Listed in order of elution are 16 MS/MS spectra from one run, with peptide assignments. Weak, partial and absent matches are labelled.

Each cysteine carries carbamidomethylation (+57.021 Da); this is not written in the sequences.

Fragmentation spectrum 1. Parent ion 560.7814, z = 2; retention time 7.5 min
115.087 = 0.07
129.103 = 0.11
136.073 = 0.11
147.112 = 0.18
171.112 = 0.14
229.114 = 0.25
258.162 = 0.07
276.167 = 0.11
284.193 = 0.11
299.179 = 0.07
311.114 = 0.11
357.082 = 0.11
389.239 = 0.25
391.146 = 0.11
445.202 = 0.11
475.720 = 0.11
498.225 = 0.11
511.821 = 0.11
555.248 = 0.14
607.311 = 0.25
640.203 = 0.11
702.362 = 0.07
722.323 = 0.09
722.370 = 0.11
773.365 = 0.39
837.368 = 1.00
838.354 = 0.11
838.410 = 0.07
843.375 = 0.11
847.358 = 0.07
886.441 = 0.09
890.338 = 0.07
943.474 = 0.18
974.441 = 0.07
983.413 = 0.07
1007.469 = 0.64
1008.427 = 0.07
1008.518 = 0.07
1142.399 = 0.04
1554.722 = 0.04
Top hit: LGIDDAM[Oxidation]LEK - 0.99
Mass error: +0.1 ppm
Explained intensity: 55%
Bonds covered: 6 of 9
Fragment annotation:
837.368 y7+
1007.469 y9+
773.365 y7-CH4SO+
389.239 y3+
607.311 y5+
147.112 y1+
943.474 y9-CH4SO+
171.112 b2+
129.103 y1-H2O+
284.193 b3+
974.441 b9+

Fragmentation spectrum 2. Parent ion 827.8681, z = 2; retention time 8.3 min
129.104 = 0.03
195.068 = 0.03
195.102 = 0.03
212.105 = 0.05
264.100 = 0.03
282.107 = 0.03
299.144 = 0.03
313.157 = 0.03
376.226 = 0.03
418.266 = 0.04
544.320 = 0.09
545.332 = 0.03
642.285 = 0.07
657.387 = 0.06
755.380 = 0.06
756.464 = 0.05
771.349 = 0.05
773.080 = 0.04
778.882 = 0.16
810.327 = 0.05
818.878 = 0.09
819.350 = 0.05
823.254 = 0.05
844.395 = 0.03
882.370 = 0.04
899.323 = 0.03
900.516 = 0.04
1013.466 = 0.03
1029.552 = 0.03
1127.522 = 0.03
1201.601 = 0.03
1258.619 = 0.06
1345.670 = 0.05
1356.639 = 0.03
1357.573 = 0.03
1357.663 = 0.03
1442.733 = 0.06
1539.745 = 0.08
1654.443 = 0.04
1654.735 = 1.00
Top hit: NPSGGDEGSVLGS[Phospho]GTLK - 0.95
Mass error: -1.9 ppm
Explained intensity: 77%
Bonds covered: 6 of 16
Fragment annotation:
1654.735 precursor+
778.882 precursor-H3PO4++
544.320 y6-H3PO4+
818.878 precursor-H2O++
642.285 y6+
657.387 y7-H3PO4+
755.380 y7+
1442.733 y16-H3PO4+
1258.619 y14-H3PO4+
819.350 precursor-NH3++
212.105 b2+
1345.670 y15-H3PO4+
756.464 y8-H3PO4+
418.266 y4+
900.516 y10-H3PO4+
882.370 b10-H2O+
1029.552 y11-H3PO4+
1127.522 y11+
1201.601 y13-H3PO4+
1356.639 y14+
1013.466 b11+
282.107 b3-NH3+
129.104 y1-H2O+

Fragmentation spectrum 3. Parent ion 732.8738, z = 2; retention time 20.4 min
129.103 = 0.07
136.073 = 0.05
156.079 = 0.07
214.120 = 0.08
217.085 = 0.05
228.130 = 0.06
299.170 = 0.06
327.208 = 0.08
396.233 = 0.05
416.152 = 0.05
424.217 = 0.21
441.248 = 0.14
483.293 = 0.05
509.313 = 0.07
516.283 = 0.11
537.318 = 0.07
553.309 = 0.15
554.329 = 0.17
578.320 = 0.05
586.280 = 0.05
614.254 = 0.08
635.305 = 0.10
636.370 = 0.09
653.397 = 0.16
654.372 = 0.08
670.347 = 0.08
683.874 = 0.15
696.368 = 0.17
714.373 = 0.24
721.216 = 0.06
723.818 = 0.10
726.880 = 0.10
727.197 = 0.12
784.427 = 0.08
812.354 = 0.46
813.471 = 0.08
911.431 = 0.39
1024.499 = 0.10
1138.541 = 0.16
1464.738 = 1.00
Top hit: AAALNIVPTS[Phospho]TGAAK - 0.60; else AAALNIVPTST[Phospho]GAAK - 0.30
Fragment annotation, taking the likeliest candidate:
1464.738 precursor+
812.354 y8+
911.431 y9+
714.373 y8-H3PO4+
424.217 b5-NH3+
554.329 b6+
1138.541 y11+
653.397 b7+
441.248 b5+
516.283 y6-H3PO4+
1024.499 y10+
636.370 b7-NH3+
327.208 b4+
214.120 b3+
614.254 y6+
129.103 y1-H2O+
299.170 internal-ALN

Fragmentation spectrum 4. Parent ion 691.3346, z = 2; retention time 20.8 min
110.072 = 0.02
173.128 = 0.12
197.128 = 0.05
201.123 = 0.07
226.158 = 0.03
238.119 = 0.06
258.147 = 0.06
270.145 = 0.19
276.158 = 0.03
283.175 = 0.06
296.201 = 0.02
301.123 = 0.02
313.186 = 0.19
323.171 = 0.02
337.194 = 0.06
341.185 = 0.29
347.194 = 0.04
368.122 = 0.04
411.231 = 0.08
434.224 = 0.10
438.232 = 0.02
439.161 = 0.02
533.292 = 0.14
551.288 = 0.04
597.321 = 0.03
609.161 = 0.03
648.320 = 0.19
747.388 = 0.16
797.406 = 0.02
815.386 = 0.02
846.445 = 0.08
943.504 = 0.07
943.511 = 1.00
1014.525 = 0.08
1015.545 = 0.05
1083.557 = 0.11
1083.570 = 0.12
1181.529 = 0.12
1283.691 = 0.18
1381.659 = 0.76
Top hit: SLS[Phospho]APVVDVSAEK - 0.99
Mass error: +0.6 ppm
Explained intensity: 76%
Bonds covered: 10 of 12
Fragment annotation:
943.511 y9+
1381.659 precursor+
341.185 b4-H3PO4+
270.145 b3-H3PO4+
648.320 y6+
747.388 y7+
533.292 y5+
1083.570 y11-H3PO4+
173.128 a2+
1181.529 y11+
434.224 y4+
846.445 y8+
201.123 b2+
258.147 y2-H2O+
197.128 internal-PV
347.194 y3+
368.122 b3+
276.158 y2+
597.321 internal-PVVDVS
439.161 b4+
438.232 b5-H3PO4+

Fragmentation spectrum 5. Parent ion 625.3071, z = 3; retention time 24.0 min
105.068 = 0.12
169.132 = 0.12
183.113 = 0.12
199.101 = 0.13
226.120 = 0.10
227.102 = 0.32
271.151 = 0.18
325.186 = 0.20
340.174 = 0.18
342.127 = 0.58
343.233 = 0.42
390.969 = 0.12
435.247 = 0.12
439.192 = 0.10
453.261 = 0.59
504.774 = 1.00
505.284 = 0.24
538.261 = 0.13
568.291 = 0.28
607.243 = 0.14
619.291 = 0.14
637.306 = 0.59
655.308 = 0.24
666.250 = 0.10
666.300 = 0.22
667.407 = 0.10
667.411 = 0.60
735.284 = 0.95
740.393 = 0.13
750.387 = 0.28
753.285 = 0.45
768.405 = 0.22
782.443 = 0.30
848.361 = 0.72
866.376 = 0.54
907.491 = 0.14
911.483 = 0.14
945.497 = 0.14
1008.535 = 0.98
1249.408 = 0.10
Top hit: RNS[Phospho]IDSLPEDPVQPVK - 0.99
Mass error: +0.6 ppm
Explained intensity: 70%
Bonds covered: 7 of 15
Fragment annotation:
504.774 y9++
1008.535 y9+
735.284 b6-H2O+
848.361 b7-H2O+
667.411 y6+
453.261 b4-H3PO4+
342.127 internal-PED
866.376 b7+
753.285 b6+
343.233 y3+
227.102 internal-PE
782.443 y7+
655.308 b6-H3PO4+
768.405 b7-H3PO4+
325.186 internal-PVQ
340.174 b3-H3PO4+
271.151 b2+
911.483 y8+

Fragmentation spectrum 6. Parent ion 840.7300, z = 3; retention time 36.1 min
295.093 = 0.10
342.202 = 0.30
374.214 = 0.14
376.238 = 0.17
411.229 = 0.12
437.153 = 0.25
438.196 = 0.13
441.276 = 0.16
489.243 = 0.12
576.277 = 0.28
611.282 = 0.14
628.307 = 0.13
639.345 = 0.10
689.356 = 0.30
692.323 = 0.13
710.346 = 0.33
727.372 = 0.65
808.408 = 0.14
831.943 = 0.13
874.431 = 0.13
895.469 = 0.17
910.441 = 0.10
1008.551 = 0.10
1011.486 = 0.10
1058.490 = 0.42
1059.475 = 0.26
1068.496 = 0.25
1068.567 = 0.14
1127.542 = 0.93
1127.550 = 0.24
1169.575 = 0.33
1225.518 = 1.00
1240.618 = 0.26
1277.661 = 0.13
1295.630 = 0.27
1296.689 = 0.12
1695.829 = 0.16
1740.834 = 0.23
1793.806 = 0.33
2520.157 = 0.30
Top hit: TANVNQVPALESAPSS[Phospho]GQLSDAQR - 0.60; else TANVNQVPALESAPS[Phospho]SGQLSDAQR - 0.25
Fragment annotation, taking the likeliest candidate:
1225.518 y11+
1127.542 y11-H3PO4+
727.372 b7+
710.346 b7-NH3+
1793.806 y17+
689.356 y6+
2520.157 precursor+
576.277 y5+
1059.475 y20-NH3++
895.469 b9+
1695.829 y17-H3PO4+
611.282 b6-NH3+
374.214 y3+
628.307 b6+
874.431 y8+
1277.661 b13-H2O+
489.243 y4+
1008.551 b10+

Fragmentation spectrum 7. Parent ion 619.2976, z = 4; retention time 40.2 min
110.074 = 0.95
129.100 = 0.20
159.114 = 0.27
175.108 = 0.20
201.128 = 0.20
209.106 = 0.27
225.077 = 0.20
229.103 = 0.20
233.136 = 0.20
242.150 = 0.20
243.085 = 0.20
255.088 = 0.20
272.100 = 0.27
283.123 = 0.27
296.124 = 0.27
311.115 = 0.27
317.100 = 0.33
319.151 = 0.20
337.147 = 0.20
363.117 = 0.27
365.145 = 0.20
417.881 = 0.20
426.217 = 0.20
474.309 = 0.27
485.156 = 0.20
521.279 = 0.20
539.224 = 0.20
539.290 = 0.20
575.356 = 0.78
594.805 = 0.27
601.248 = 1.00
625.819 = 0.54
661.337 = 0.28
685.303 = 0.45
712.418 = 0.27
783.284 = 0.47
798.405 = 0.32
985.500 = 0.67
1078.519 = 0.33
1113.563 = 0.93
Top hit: KDSS[Phospho]IGDLASVAHQEGSHTISVR - 0.50; else KDS[Phospho]SIGDLASVAHQEGSHTISVR - 0.35
Fragment annotation, taking the likeliest candidate:
110.074 immonium H
1113.563 y10+
575.356 y5+
985.500 y9+
625.819 y11++
783.284 b7+
685.303 b7-H3PO4+
798.405 b8-H3PO4+
661.337 y12++
209.106 internal-AH
474.309 y4+
594.805 precursor-H3PO4++++
712.418 y6+

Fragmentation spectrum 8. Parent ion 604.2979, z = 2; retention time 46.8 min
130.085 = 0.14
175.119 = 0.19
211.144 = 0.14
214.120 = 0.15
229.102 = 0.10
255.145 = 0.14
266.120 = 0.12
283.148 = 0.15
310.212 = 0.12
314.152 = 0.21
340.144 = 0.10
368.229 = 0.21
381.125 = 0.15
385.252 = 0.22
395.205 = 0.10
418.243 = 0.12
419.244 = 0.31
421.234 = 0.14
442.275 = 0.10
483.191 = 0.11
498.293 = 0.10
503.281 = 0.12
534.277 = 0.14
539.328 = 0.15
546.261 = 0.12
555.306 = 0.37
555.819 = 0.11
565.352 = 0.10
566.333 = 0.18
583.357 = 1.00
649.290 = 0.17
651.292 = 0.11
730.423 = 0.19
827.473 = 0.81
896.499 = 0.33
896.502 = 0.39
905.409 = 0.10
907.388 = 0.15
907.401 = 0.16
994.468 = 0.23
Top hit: NVS[Phospho]PFPTPLR - 0.99
Mass error: +1.2 ppm
Explained intensity: 52%
Bonds covered: 6 of 9
Fragment annotation:
583.357 y5+
827.473 y7+
555.306 precursor-H3PO4++
896.499 y8-H3PO4+
994.468 y8+
385.252 y3+
368.229 y3-NH3+
730.423 y6+
175.119 y1+
566.333 y5-NH3+
214.120 b2+
211.144 internal-PL
565.352 y5-H2O+
498.293 y9-H3PO4++

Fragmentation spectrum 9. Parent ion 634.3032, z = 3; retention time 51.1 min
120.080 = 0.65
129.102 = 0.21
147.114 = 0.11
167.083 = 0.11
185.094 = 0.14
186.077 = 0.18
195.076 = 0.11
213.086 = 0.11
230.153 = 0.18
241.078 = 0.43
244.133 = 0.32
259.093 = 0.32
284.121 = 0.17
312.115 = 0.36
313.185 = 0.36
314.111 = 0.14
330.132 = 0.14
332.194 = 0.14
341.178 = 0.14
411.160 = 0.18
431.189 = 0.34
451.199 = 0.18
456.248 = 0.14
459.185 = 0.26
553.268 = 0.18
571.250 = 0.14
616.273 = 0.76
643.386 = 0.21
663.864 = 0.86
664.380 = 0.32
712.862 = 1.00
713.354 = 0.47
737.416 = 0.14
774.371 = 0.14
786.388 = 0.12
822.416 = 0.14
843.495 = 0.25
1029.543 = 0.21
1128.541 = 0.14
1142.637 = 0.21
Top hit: EEAFPSLGESLTTKPS[Phospho]K - 0.98
Mass error: +0.6 ppm
Explained intensity: 62%
Bonds covered: 7 of 16
Fragment annotation:
712.862 y13++
663.864 y13-H3PO4++
120.080 immonium F
241.078 b2-H2O+
312.115 b3-H2O+
313.185 y3-H3PO4+
259.093 b2+
459.185 b4-H2O+
843.495 y8-H3PO4+
643.386 y6-H3PO4+
1029.543 y10-H3PO4+
129.102 y1-H2O+
1142.637 y11-H3PO4+
411.160 y3+
230.153 internal-TK
314.111 y2+
185.094 internal-PS
330.132 b3+
774.371 b7+
786.388 y14++
147.114 y1+
167.083 internal-PS-H2O

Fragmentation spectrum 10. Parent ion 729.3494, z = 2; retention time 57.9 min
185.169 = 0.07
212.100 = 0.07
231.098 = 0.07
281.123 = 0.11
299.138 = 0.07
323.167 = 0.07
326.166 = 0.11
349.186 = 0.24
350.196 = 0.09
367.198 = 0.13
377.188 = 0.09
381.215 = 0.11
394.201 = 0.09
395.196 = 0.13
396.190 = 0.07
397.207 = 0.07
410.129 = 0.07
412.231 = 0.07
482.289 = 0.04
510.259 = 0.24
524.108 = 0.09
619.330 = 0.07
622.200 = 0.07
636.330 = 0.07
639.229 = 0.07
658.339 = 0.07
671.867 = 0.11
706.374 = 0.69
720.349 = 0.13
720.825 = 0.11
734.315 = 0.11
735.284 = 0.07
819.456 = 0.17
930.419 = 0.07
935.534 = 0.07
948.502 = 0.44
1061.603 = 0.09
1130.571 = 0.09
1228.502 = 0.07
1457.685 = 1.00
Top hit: QT[Phospho]SIELPVEAYK - 0.75; else QTS[Phospho]IELPVEAYK - 0.25
Fragment annotation, taking the likeliest candidate:
1457.685 precursor+
706.374 y6+
948.502 y8+
510.259 y4+
819.456 y7+
720.349 precursor-H2O++
720.825 precursor-NH3++
734.315 b6-H2O+
381.215 y3+
1061.603 y9+
930.419 b8-H2O+
212.100 b2-H3PO4+
299.138 b3-H3PO4+
397.207 internal-PVEA
622.200 b5-NH3+
639.229 b5+
735.284 b6-NH3+

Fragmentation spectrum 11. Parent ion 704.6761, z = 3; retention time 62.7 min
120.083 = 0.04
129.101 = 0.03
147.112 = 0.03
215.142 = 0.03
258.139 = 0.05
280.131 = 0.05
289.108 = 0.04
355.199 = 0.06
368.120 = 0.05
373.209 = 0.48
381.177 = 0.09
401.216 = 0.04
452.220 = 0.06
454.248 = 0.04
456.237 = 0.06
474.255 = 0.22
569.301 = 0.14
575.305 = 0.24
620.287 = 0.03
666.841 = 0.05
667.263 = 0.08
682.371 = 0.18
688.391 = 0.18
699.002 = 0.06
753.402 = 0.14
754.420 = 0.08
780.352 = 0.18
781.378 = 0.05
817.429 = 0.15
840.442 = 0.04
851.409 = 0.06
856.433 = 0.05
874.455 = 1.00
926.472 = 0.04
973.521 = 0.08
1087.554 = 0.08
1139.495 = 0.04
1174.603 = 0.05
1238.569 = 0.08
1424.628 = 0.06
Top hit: VESS[Phospho]LALASSNVGEITTPEK - 0.55; else VES[Phospho]SLALASSNVGEITTPEK - 0.45
Fragment annotation, taking the likeliest candidate:
874.455 y8+
373.209 y3+
575.305 y5+
474.255 y4+
780.352 b7+
688.391 y6+
682.371 b7-H3PO4+
817.429 y7+
753.402 b8-H3PO4+
569.301 b6-H3PO4+
1087.554 y10+
973.521 y9+
667.263 b6+
1238.569 b12+
699.002 precursor-NH3+++
1424.628 b14+
355.199 y3-H2O+
456.237 y4-H2O+
368.120 internal-SS[Phospho]L
666.841 y13++
856.433 y8-H2O+
1174.603 y11+
840.442 b9-H3PO4+
1139.495 b11+
129.101 y1-H2O+
147.112 y1+

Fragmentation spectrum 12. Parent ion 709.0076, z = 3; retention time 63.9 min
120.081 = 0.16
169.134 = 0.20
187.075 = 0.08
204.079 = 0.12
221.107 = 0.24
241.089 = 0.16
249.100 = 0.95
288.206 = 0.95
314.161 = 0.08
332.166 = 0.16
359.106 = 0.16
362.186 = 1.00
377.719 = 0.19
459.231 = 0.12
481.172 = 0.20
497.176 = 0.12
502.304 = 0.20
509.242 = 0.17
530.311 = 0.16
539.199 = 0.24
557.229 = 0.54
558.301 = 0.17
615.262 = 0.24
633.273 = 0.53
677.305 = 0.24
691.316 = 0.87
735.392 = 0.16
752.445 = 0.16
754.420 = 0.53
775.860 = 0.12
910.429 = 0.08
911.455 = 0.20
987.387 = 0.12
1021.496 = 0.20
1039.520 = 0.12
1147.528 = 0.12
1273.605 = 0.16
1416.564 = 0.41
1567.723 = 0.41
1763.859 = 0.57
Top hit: [Gln->pyro-Glu]-QHLPVPSFVESS[Phospho]PPRQEK - 0.70; else [Gln->pyro-Glu]-QHLPVPSFVES[Phospho]SPPRQEK - 0.15
Fragment annotation, taking the likeliest candidate:
362.186 b3+
249.100 b2+
1763.859 y15+
754.420 y6+
1567.723 y13+
221.107 a2+
677.305 b12-H2O++
377.719 y6++
558.301 b5+
120.081 immonium F
530.311 a5+
735.392 y13-H3PO4++
1273.605 b12-H3PO4+
459.231 b4+
775.860 y13-NH3++
1039.520 y9-H3PO4+

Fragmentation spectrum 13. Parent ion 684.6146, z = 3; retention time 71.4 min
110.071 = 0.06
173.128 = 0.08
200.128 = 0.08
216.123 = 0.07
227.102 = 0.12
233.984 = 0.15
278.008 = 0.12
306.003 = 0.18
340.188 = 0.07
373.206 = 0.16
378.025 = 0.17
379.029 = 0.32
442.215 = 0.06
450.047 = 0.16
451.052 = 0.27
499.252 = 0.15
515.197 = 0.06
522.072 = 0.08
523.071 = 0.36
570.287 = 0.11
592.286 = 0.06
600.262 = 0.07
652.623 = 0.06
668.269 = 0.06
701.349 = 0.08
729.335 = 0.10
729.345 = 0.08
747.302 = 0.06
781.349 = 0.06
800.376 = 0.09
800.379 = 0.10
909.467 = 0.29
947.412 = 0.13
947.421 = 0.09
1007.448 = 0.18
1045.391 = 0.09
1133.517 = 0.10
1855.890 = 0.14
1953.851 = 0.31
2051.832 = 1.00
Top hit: TVS[Phospho]HGQHAM[Oxidation]PELAGS[Phospho]PEK - 0.45; else T[Phospho]VSHGQHAM[Oxidation]PELAGS[Phospho]PEK - 0.45
Fragment annotation, taking the likeliest candidate:
2051.832 precursor+
909.467 y9-H3PO4+
1007.448 y9+
373.206 y3+
499.252 y5-H3PO4+
947.412 b9-H3PO4+
570.287 y6-H3PO4+
800.379 b8-H3PO4+
1045.391 b9+
729.345 b7-H3PO4+
173.128 a2+
340.188 internal-PEL
592.286 b6-H3PO4+
668.269 y6+
781.349 y7+
110.071 immonium H

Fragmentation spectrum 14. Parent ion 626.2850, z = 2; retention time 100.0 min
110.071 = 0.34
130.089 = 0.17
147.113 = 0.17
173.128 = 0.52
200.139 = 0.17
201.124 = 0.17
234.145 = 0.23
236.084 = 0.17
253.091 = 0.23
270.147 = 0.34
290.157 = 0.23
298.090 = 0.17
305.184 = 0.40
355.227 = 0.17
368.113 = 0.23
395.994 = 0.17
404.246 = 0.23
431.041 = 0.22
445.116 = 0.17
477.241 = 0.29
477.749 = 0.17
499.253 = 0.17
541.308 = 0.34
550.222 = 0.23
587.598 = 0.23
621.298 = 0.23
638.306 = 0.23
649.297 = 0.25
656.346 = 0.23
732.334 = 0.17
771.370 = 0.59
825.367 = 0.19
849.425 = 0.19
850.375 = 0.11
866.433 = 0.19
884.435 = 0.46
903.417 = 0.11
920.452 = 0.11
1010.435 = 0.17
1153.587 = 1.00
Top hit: SLS[Phospho]LDDHVASK - 0.98
Mass error: +0.8 ppm
Explained intensity: 49%
Bonds covered: 9 of 10
Fragment annotation:
771.370 y7+
173.128 a2+
884.435 y8+
305.184 y3+
110.071 immonium H
270.147 b3-H3PO4+
541.308 y5+
477.241 y9-H3PO4++
234.145 y2+
404.246 y4+
656.346 y6+
849.425 b8-H3PO4+
866.433 y8-H2O+
130.089 y1-NH3+
147.113 y1+
201.124 b2+
920.452 b9-H3PO4+

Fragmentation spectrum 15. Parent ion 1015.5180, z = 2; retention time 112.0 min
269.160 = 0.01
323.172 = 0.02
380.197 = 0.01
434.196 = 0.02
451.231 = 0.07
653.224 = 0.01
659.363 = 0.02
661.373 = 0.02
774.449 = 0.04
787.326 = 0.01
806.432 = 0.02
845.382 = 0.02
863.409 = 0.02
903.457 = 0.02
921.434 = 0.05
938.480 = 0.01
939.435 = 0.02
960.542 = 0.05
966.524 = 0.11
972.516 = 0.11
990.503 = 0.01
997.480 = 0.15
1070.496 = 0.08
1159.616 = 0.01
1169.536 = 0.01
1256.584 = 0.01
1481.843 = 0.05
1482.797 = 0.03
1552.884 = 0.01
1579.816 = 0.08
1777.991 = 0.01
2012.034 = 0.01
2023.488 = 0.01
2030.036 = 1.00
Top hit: GPPQAPLLSVPS[Phospho]FPSGSAIK - 0.85
Mass error: -3.5 ppm
Explained intensity: 81%
Bonds covered: 8 of 19
Fragment annotation:
2030.036 precursor+
972.516 y10-H3PO4+
966.524 precursor-H3PO4++
1579.816 y15+
1070.496 y10+
451.231 b5+
1481.843 y15-H3PO4+
960.542 b10+
774.449 b8+
661.373 b7+
434.196 b5-NH3+
806.432 y8+
659.363 y7+
323.172 internal-PPQ
938.480 y18++
1777.991 y18-H3PO4+
380.197 b4+
1256.584 y12+
1552.884 y16-H3PO4+

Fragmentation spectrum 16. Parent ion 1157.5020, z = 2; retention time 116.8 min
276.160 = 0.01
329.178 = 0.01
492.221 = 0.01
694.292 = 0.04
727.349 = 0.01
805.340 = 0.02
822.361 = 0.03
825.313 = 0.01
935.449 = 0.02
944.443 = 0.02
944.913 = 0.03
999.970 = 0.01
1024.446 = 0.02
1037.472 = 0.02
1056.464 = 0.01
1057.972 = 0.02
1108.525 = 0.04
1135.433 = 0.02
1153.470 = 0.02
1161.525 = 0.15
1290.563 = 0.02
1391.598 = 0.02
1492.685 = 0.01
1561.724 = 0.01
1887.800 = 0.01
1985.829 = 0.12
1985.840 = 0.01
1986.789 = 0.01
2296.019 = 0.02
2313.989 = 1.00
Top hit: SLQPTQS[Phospho]TTEPEIQSDESEK - 0.45; else SLQPT[Phospho]QSTTEPEIQSDESEK - 0.35
Fragment annotation, taking the likeliest candidate:
1161.525 y10+
1985.829 y17+
694.292 y6+
1108.525 precursor-H3PO4++
822.361 y7+
944.443 y17-H3PO4++
1153.470 b10+
935.449 y8+
1391.598 y12+
1024.446 b9+
1290.563 y11+
1492.685 b13+
276.160 y2+
329.178 b3+
492.221 y4+

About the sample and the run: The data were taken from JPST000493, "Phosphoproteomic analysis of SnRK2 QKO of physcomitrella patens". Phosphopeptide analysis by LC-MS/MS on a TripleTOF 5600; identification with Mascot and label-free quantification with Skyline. The sample: organism: Physcomitrella patens. Digestion enzyme: trypsin. Acquisition was done on TripleTOF 5600.